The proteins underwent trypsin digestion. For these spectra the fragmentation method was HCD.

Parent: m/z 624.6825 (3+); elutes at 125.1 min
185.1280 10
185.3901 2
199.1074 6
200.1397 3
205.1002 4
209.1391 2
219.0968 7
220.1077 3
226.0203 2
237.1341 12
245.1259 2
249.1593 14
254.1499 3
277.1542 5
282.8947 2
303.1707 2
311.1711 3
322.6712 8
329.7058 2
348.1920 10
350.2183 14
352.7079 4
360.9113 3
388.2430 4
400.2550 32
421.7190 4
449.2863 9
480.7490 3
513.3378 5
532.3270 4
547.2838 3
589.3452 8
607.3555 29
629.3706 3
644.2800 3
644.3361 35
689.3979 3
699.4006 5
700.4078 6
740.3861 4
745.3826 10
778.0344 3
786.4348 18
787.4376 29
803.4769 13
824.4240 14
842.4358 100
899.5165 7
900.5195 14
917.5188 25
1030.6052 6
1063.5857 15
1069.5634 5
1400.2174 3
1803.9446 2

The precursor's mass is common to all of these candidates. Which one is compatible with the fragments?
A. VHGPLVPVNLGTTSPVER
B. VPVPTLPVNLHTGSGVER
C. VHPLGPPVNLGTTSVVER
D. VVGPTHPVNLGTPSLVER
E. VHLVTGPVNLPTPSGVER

Option E.

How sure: secure, 99%
Fragment matches: 199.1074 int PT, 209.1391 a(2), 237.1341 b(2), 254.1499 int GPV, 311.1711 int PVN, 322.6712 y(6)^2, 350.2183 b(3), 352.7079 b(7)^2, 421.7190 y(8)^2, 449.2863 b(4), 532.3270 b(5)-18, 547.2838 y(5), 589.3452 b(6)-18, 607.3555 b(6), 644.3361 y(6), 745.3826 y(7), 803.4769 b(8), 824.4240 y(8)-18, 842.4358 y(8), 899.5165 b(9)-18, 917.5188 b(9), 1030.6052 b(10), 1069.5634 y(10)
Probably mixed in: AIYLSADIPGVK, charge 2, m/z 623.85; its peaks: 185.1280 b(2), 348.1920 b(3), 400.2550 y(4), 513.3378 y(5), 699.4006 y(7), 786.4348 y(8)